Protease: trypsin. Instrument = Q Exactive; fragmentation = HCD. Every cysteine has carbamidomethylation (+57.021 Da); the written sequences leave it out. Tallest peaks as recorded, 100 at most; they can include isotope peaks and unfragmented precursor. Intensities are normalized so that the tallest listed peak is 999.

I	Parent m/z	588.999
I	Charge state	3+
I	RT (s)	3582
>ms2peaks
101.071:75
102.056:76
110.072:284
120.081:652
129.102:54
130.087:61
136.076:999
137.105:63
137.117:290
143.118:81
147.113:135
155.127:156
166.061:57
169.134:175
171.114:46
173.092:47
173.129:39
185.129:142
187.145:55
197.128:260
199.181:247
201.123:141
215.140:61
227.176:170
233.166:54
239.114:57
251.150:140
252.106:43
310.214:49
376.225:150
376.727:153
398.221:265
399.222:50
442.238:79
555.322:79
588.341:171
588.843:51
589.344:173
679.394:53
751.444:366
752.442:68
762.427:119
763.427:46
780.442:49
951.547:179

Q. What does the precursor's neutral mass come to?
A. 1763.975 Da, where the mass equals 3 times (m/z − 1.00728).

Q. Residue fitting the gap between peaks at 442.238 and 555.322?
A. The observed gap, 113.084, agrees with the residue mass of leucine or isoleucine (L/I), 113.084.

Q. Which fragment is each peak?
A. 155.13 [y1], 442.24 [y4], 555.32 [y5], 751.44 [y7], 376.23 [y7(2+)], 251.15 [b2], 398.22 [b3], 679.39 [b6], 780.44 [b7], 137.12 [y1-H2O], 762.43 [b7-H2O], 752.44 [a7], 169.13 [int. PV-CO], 173.09 [int. AT], 173.13 [int. IS-CO], 185.13 [int. LA], 197.13 [int. PV], 201.12 [int. IS], 310.21 [int. PVI], 102.06 [E immonium], 110.07 [H immonium], 120.08 [F immonium], 136.08 [Y immonium], 399.22 [b3 isotope], 763.43 [b7-H2O isotope]

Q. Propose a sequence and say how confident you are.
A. IHFPLATYAPVISAEK[+8.0142]
Posterior probability: 0.99

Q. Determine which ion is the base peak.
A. You are looking at Y immonium at m/z 136.076, which corresponds to the immonium ion of tyrosine.

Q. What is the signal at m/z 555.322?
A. The peak at m/z 555.322 belongs to y5, i.e. the last 5 residues (ISAEK), charge 1+.